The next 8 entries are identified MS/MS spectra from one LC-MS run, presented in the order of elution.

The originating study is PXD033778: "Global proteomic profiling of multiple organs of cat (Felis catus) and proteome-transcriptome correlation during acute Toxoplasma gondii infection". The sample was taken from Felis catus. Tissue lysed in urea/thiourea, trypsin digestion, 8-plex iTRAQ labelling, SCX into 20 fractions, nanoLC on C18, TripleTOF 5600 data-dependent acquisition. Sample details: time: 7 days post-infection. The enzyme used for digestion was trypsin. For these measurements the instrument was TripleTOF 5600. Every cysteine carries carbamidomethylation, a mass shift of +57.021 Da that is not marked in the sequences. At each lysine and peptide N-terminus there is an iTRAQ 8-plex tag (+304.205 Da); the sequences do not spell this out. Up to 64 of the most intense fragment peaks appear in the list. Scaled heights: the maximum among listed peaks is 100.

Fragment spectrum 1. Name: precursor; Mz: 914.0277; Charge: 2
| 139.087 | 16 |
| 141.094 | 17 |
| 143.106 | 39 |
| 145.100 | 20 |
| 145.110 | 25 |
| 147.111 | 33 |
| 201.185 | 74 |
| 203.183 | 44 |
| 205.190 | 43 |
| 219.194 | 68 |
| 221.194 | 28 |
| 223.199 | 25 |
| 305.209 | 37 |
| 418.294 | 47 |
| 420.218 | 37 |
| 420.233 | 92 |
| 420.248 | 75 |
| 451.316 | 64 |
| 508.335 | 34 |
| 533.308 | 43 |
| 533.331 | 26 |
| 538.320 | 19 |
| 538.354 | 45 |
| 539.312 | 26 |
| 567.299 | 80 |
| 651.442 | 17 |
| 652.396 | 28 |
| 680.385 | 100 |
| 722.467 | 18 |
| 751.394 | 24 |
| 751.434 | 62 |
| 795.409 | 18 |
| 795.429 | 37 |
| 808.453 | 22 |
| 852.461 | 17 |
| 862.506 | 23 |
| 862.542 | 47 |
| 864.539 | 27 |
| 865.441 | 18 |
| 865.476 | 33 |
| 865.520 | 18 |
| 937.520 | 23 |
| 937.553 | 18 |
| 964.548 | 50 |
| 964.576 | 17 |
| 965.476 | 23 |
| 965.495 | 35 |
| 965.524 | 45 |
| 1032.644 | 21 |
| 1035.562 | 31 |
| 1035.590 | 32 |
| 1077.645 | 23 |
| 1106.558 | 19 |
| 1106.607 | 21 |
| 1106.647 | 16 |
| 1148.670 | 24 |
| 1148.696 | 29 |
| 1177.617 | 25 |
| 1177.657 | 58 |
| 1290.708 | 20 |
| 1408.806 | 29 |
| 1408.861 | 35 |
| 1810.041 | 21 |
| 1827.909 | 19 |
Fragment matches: 451.316 = y1 +K, 508.335 = y2 +G, 862.542 = y6, 1032.644 = y8 +GL, 418.294 = b1 +L, 533.331 = b2 +D, 680.385 = b3 +F, 795.409 = b4 +D, 965.524 = b6 +GL, 652.396 = a3, 937.520 = a6, 305.209 = intact tag
Interpretation: LDFDGLPSGIGK
Confidence: high
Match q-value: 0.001

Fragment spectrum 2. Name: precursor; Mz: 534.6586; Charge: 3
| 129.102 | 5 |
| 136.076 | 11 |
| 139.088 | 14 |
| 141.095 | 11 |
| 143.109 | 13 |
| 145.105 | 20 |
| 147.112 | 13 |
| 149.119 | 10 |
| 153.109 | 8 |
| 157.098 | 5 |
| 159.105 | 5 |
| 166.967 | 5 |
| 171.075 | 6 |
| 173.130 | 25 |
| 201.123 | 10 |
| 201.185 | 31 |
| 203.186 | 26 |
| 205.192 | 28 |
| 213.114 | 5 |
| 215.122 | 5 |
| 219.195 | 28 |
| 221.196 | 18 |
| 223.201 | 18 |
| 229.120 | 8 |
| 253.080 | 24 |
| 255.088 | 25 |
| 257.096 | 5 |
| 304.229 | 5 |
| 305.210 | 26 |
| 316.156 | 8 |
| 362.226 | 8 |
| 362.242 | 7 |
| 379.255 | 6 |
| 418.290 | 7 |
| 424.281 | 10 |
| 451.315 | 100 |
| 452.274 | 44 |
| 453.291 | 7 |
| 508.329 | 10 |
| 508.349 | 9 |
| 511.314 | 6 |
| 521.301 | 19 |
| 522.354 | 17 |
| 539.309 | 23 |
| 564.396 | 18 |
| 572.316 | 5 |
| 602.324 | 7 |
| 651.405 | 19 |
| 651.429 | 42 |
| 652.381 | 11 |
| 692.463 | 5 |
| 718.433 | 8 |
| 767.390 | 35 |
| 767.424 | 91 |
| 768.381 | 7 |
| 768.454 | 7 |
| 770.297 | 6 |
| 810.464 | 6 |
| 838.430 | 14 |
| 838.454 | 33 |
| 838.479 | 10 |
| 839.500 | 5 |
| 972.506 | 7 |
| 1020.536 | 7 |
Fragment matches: 451.315 = y1 +K, 564.396 = y2 +L, 651.429 = y3 +S, 452.274 = b1 +F, 539.309 = b2 +S, 767.424 = b4 +LD, 838.454 = b5 +A, 521.301 = b2-18, 424.281 = a1, 511.314 = a2, 810.464 = a5, 305.210 = intact tag
Interpretation: FSLDAISLK
Confidence: very high
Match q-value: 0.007

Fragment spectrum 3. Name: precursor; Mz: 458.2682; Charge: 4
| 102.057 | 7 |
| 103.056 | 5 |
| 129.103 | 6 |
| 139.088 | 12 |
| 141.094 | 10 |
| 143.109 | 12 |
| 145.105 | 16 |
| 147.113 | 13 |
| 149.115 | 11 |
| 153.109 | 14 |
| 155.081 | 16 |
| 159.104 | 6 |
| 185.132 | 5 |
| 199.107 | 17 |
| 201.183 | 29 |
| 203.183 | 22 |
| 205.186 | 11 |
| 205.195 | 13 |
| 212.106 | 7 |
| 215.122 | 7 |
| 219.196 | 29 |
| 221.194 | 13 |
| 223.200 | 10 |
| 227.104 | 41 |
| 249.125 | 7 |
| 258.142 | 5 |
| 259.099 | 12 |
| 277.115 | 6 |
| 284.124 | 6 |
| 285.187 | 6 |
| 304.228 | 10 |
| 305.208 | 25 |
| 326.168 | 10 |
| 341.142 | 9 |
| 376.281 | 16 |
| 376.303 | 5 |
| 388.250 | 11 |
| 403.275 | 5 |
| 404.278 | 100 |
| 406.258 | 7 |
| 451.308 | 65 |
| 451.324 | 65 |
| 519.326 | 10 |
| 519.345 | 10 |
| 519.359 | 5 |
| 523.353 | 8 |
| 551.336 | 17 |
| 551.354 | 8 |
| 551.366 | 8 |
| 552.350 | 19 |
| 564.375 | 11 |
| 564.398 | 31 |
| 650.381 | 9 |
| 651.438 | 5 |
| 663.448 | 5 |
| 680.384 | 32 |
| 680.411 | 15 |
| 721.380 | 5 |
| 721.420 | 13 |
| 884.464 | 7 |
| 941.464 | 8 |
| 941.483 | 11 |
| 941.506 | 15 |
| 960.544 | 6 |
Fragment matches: 451.324 = y1 +K, 564.398 = y2 +L, 404.278 = b1 +V, 551.354 = b2 +F, 680.384 = b3 +E, 941.506 = b6 +FGG, 388.250 = y4-17^2, 376.281 = a1, 523.353 = a2, 284.124 = internal-GPE, 326.168 = internal-PEV, 341.142 = internal-GGPE
Interpretation: VFEFGGPEVLK
Confidence: very high
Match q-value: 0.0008

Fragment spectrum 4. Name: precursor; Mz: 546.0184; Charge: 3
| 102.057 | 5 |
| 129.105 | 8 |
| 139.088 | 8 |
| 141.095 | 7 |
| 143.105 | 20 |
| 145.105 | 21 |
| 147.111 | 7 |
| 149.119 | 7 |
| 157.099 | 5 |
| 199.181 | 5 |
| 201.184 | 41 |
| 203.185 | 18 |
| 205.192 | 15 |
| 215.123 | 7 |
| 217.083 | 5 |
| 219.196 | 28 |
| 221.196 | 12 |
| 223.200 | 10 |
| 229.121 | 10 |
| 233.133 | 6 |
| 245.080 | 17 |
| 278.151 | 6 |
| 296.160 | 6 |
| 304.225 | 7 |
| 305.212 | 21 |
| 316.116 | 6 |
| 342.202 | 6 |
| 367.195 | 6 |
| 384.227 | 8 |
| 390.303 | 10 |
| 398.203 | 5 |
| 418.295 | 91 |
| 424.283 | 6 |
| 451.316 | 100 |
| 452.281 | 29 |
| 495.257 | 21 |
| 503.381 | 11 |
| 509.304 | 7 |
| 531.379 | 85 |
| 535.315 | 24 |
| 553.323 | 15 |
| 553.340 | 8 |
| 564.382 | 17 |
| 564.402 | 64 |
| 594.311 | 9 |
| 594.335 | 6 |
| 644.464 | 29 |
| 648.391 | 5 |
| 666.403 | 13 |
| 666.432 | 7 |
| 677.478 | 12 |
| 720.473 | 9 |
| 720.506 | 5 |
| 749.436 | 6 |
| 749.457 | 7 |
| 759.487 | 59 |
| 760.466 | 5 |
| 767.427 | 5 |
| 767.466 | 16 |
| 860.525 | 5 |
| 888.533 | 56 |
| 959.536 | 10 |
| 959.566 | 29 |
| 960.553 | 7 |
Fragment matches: 451.316 = y1 +K, 564.402 = y2 +L, 677.478 = y3 +I, 553.340 = y7^2, 418.295 = b1 +L, 531.379 = b2 +L, 644.464 = b3 +I, 759.487 = b4 +D, 888.533 = b5 +E, 959.566 = b6 +A, 860.525 = y5-17, 390.303 = a1, 503.381 = a2, 342.202 = internal-LID, 305.212 = intact tag
Interpretation: LLIDEAILK
Confidence: very high
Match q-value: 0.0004

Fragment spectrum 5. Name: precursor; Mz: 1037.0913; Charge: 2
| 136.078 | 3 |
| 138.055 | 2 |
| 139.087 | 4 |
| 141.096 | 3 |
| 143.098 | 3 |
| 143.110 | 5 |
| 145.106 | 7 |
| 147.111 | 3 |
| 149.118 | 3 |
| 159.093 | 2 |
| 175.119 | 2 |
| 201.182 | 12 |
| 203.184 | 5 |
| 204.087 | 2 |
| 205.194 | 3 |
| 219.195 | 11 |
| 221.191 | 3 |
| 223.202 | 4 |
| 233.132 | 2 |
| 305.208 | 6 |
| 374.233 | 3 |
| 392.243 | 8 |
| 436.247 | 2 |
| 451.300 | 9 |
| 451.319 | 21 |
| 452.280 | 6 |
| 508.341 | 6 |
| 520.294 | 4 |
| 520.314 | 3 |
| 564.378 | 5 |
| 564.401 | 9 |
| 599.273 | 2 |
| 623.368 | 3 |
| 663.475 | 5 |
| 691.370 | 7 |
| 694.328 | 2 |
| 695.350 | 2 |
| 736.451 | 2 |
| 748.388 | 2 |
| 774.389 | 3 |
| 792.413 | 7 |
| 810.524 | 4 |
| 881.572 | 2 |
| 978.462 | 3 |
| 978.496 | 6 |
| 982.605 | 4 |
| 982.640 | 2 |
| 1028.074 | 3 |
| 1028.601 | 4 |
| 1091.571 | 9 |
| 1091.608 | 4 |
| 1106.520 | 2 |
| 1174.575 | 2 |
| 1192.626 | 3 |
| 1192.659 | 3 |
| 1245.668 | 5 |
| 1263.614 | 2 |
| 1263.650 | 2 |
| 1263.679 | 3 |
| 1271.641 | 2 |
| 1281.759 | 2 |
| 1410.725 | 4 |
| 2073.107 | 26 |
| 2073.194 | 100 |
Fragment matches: 451.319 = y1 +K, 564.401 = y2 +L, 663.475 = y3 +V, 810.524 = y4 +F, 881.572 = y5 +A, 982.640 = y6 +T, 392.243 = b1 +S, 520.294 = b2 +Q, 691.370 = b4 +GN, 792.413 = b5 +T, 978.496 = b6 +W, 1091.571 = b7 +L, 1192.626 = b8 +T, 1263.650 = b9 +A, 1410.725 = b10 +F, 1245.668 = b9-18, 1028.601 = p-17^2, 2073.194 = p, 159.093 = Imm-W
Interpretation: SQGNTWLTAFVLK
Confidence: very high
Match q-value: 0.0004

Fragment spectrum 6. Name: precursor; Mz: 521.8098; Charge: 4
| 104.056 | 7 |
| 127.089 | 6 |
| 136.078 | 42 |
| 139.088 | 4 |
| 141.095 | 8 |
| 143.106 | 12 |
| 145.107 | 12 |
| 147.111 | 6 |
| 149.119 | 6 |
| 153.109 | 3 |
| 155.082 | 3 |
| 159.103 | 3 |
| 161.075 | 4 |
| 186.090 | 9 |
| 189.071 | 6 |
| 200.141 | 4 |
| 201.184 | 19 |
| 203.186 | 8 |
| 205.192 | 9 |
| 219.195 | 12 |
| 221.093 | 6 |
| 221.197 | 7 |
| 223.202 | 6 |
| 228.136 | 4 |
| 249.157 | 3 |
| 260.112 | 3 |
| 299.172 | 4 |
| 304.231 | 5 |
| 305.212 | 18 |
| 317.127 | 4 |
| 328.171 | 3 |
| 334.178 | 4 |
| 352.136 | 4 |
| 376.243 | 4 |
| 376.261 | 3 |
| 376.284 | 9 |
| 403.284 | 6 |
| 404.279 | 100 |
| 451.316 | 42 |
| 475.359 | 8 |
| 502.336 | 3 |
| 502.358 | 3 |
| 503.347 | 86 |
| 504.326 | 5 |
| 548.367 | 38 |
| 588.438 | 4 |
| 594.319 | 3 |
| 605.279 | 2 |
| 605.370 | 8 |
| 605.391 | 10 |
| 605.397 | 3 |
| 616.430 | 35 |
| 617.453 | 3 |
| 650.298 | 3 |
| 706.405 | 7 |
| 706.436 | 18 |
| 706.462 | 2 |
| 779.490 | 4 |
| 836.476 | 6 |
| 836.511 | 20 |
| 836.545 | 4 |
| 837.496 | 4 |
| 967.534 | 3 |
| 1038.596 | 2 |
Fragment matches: 451.316 = y1 +K, 548.367 = y2 +P, 605.391 = y3 +G, 706.436 = y4 +T, 404.279 = b1 +V, 503.347 = b2 +V, 616.430 = b3 +I, 779.490 = b4 +Y, 836.511 = b5 +G, 1038.596 = b7 +MA, 376.284 = a1, 588.438 = a3, 155.082 = internal-GP, 299.172 = internal-ANL, 317.127 = internal-MAN, 305.212 = intact tag
Interpretation: VVIYGMANLLTGPK
Confidence: very high
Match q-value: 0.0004

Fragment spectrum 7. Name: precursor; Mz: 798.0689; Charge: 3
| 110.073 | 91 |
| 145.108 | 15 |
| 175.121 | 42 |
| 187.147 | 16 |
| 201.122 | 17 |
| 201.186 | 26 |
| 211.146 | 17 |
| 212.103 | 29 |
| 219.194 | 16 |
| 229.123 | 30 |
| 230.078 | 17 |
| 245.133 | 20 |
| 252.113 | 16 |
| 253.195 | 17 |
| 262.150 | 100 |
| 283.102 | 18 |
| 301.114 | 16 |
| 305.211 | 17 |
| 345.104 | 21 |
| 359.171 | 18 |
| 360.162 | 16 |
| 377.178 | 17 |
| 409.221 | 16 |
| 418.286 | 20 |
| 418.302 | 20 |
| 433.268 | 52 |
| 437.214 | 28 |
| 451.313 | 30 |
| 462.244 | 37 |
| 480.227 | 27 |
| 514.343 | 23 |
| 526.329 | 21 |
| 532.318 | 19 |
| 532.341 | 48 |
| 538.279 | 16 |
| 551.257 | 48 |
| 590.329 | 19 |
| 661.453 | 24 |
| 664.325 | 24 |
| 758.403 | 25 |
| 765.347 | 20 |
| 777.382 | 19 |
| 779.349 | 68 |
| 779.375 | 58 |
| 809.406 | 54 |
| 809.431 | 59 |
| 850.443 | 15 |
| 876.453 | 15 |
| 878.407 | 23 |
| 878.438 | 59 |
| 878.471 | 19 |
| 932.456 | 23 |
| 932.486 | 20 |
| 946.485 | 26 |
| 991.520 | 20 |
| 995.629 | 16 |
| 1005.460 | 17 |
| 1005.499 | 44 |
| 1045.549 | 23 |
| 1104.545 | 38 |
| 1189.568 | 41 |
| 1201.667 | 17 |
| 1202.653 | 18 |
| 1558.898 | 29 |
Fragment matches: 175.121 = y1 +R, 462.244 = y3 +WT, 777.382 = y6 +LSD, 876.453 = y7 +V, 1005.499 = y8 +E, 418.302 = b1 +I, 809.431 = b4 +FED, 946.485 = b5 +H, 538.279 = b6^2 +E, 1189.568 = b7 +N, 110.073 = Imm-H, 305.211 = intact tag
Interpretation: IFEDHENVVEVLSDWTR
Confidence: very high
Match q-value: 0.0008

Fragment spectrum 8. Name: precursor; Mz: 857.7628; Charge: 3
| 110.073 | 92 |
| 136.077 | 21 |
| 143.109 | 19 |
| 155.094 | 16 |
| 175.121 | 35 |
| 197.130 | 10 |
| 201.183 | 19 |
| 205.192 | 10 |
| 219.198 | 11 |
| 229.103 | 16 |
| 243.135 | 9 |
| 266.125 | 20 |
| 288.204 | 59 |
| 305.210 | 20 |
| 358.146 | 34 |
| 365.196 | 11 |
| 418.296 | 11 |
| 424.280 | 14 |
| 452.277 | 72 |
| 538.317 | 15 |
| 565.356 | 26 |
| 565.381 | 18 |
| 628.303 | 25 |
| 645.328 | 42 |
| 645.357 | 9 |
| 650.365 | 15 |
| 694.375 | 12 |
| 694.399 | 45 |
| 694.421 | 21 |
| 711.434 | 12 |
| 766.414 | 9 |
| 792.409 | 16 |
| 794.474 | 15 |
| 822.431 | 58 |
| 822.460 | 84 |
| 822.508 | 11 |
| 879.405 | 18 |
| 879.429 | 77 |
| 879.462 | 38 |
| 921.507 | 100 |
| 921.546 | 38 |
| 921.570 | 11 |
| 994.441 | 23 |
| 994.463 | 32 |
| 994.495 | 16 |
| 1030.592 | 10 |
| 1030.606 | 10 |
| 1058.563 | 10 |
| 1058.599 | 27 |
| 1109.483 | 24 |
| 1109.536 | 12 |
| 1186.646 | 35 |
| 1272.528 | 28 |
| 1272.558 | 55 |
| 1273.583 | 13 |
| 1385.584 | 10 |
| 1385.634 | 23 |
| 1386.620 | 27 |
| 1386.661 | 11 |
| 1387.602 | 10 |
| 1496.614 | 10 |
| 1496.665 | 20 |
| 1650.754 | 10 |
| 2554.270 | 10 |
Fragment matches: 175.121 = y1 +R, 288.204 = y2 +I, 645.328 = y5 +PME, 792.409 = y6 +F, 879.429 = y7 +S, 994.463 = y8 +D, 1109.483 = y9 +D, 1272.558 = y10 +Y, 1385.634 = y11 +L, 1650.754 = y13 +HQ, 452.277 = b1 +F, 565.356 = b2 +L, 694.399 = b3 +E, 822.460 = b4 +Q, 921.546 = b5 +V, 1058.599 = b6 +H, 1186.646 = b7 +Q, 650.365 = b8^2 +L, 628.303 = y5-17, 1496.665 = y12-17, 424.280 = a1, 1030.592 = a6, 243.135 = internal-LE, 266.125 = internal-HQ, 110.073 = Imm-H, 136.077 = Imm-Y, 305.210 = intact tag
Interpretation: FLEQVHQLYDDSFPMEIR
Confidence: very high
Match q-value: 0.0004